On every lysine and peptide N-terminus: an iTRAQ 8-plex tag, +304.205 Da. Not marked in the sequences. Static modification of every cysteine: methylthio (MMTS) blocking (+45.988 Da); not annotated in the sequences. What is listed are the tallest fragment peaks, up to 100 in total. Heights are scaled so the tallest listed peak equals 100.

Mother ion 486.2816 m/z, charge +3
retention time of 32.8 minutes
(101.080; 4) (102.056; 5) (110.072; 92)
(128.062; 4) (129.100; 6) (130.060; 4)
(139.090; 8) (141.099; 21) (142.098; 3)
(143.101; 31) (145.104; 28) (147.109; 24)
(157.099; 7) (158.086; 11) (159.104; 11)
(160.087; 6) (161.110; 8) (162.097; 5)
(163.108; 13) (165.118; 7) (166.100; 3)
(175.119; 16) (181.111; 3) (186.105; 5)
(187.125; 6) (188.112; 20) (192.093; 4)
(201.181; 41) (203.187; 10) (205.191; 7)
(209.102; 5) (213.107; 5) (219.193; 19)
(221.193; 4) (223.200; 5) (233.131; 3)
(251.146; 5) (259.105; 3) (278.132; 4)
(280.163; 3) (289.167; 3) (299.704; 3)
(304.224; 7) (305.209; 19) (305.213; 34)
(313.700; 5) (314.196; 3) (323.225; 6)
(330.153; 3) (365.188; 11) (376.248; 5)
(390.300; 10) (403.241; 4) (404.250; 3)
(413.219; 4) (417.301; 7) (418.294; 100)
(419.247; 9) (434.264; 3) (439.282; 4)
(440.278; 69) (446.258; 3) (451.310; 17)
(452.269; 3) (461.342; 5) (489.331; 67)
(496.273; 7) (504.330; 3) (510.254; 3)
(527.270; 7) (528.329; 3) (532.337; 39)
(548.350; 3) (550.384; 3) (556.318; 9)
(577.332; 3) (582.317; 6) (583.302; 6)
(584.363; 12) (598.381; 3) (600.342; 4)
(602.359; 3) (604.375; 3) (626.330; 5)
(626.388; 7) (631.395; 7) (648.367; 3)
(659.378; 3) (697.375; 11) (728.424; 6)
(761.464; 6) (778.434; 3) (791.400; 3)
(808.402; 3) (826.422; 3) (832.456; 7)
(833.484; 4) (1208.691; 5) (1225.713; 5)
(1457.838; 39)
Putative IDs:
1) LNVEAVNTHR: fairly high, 90%
Elemental formula: C55[13C]7H105N20[15N]O19 | Mass error: +8.8 ppm | Matched intensity: 29% | Backbone bonds with an ion: 8 of 9 | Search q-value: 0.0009
Assignments: 110.072 [imm H], 175.119 [y(1)], 305.213 [whole tag], 390.300 [a(1)], 413.219 [y(3)], 418.294 [b(1)], 527.270 [y(4)], 532.337 [b(2)], 626.330 [y(5)], 697.375 [y(6)], 808.402 [y(7)-H2O], 826.422 [y(7)]

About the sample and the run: Organism: Homo sapiens. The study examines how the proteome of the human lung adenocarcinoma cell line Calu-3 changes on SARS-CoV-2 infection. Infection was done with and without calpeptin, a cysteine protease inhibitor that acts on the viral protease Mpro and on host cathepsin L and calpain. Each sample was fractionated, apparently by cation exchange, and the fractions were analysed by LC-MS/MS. The digest was prepared with trypsin. Spectra were acquired on TripleTOF 5600.